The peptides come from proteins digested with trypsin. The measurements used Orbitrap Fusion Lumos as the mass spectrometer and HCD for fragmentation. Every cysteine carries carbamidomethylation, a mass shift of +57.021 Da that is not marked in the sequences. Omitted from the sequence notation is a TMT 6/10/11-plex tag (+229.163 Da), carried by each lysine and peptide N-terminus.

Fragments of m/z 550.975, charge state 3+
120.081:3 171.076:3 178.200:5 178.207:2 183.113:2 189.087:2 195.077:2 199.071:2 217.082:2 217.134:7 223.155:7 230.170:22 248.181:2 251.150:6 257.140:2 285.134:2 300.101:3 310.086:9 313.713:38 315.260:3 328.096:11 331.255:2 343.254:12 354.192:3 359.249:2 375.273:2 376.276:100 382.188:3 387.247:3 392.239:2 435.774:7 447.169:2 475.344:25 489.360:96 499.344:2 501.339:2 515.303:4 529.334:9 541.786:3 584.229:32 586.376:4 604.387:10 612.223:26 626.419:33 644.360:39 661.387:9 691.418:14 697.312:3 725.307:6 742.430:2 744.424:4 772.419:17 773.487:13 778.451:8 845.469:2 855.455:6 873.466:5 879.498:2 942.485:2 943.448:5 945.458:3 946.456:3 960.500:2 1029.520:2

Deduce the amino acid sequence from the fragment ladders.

The neutral mass is 1649.903 Da for the 3+ precursor at m/z 550.975.

y series (read from the C-terminus; start 19.018, water plus a proton):
y1 376.276: +357.258 = K(+229.16)
y2 475.344: +99.068 = V
y3 604.387: +129.043 = E
y4 691.418: +87.031 = S
y5 778.451: +87.033 = S
y6 879.498: +101.047 = T
Beyond the last y ion, up to the whole peptide (MH+): 771.41 = a gap, not read here

Beginning at a proton (1.007), read the b ions from the N-terminus:
b1 343.254: +342.247 = L/I with the terminal +229.16
b2 529.334: +186.080 = W
b3 644.360: +115.026 = D
b4 772.419: +128.059 = Q
b5 873.466: +101.047 = T
b6 960.500: +87.034 = S

The spectrum matches LWDQTSSEVK, whose calculated mass is 1649.903 Da. Caveat: nothing in these steps tells L from I.

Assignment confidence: 99%
Ions assigned:
376.28: y1
644.36: b3
475.34: y2
230.17: cleaved tag
772.42: b4
691.42: y4
343.25: b1
604.39: y3
529.33: b2
778.45: y5
855.46: b5-H2O
873.47: b5
744.42: a4
586.38: y3-H2O
315.26: a1
1029.52: b7-H2O
359.25: y1-NH3
845.47: a5
960.50: b6
501.34: a2
879.50: y6
942.49: b6-H2O